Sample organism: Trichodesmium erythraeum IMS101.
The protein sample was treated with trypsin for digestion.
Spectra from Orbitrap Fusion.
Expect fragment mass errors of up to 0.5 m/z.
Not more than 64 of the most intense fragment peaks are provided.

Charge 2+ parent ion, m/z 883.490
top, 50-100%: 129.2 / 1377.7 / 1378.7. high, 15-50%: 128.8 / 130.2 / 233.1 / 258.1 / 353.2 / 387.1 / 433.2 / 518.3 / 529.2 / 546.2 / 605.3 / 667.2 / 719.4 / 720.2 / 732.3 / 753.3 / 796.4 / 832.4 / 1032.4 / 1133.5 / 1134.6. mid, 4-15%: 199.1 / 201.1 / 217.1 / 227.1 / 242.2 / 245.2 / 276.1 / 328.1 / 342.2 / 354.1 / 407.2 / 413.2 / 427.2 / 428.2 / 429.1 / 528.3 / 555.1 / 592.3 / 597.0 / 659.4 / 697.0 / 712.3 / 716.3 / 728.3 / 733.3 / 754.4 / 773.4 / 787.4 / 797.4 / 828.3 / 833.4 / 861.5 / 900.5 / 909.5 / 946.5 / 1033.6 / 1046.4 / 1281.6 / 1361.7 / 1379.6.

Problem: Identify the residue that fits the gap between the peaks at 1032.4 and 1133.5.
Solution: The interval measures 101.1 and matches threonine (T), residue mass 101.0.

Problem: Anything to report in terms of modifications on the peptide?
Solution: Nope.

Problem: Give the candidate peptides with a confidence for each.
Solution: FIKPFTSLINSLEEK, 0.99

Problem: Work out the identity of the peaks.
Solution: 129.2 y1-H2O; 1377.7 y12; 1378.7 y12 iso1; 233.1 a2; 719.4 y6; 720.2 y6 iso1; 753.3 y13++; 258.1 y2-H2O; 1133.5 y10; 387.1 y3-H2O; 518.3 y4; 1032.4 y9; 832.4 y7; 605.3 y5; 1033.6 y9 iso1; 1361.7 b12; 716.3 b6-H2O; 276.1 y2

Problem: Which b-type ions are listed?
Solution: b12.

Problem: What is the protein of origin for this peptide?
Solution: Transaldolase (tal, Q118F4), residues 359 to 373.